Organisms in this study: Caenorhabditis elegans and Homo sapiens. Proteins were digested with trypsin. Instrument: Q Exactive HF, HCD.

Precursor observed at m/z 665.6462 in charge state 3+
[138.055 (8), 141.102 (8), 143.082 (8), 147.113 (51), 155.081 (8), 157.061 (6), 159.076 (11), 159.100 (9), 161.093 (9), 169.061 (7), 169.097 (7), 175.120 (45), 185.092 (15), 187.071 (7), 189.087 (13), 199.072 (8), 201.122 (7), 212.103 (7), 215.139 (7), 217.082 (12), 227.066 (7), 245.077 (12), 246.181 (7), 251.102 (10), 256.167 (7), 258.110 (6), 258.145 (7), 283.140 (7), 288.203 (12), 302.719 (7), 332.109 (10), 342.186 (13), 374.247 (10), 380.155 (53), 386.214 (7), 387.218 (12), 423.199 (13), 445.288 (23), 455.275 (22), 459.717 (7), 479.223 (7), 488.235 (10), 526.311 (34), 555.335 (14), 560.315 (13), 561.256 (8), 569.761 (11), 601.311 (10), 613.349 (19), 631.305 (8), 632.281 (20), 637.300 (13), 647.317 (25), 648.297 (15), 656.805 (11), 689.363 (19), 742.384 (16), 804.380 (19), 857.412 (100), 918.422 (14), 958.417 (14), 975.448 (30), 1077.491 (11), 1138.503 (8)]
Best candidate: RNALASEDYGNDEDAARK (confidence 99%)
Mods: none
Mass error: +3.9 ppm
Bonds covered: 14 of 17
Source protein: Spectrin beta chain (sma-1, G5EFW3)
Protein's organism: Caenorhabditis elegans
Residues the ladder does not order: R1-A3, A16-R17
Assigned peaks:
143.082 int AA
147.113 y1
159.076 int AS
187.071 int DA
189.087 int SE-CO
199.072 int SE-H2O
217.082 int SE
227.066 int ED-H2O
245.077 int ED
256.167 int ALA
258.110 int DAA
332.109 int SED
342.186 b3
374.247 y3
445.288 y4
455.275 b4
459.717 y8++
479.223 y9-H2O++
488.235 y9++
526.311 b5
560.315 y5
561.256 y10-NH3++
569.761 y10++
613.349 b6
689.363 y6
742.384 b7
804.380 y7
857.412 b8
918.422 y8
958.417 y9-NH3
975.448 y9
1077.491 b10
1138.503 y10